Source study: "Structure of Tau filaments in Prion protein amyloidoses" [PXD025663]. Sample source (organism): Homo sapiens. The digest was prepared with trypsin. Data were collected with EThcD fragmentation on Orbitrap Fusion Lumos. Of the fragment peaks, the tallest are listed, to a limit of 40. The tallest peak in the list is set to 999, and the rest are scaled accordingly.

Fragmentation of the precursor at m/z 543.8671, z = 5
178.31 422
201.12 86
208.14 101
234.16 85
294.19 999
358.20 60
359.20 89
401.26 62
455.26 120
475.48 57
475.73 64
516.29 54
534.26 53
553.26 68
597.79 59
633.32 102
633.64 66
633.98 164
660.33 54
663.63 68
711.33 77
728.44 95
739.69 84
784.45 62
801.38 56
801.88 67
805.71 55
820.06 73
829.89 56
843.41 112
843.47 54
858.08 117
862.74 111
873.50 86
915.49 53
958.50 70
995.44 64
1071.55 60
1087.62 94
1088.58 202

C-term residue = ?
K = lysine.

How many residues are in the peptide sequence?
25 residues long.

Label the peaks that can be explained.
* 553.26 = y4
* 711.33 = y6
* 739.69 = y20^3
* 597.79 = z10^2
* 534.26 = z14^3
* 663.63 = z18^3
* 805.71 = z22^3
* 401.26 = c4
* 516.29 = c5
* 728.44 = c7
* 843.47 = c8
* 843.41 = c16^2
* 820.06 = c23^3
* 862.74 = c24^3

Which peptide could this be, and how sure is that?
AGRVDLVDESGYVSGYKHAGTYDQK
ID confidence: 0.99

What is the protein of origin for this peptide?
Tubulin polymerization-promoting protein (TPPP, O94811), residues 190 to 214.

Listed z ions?
z10, z14, z18 and z22.

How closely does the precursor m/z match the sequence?
The m/z should be 543.8660 in theory, so the error is +2.0 ppm.

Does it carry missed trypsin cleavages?
2, namely after R3 and K17.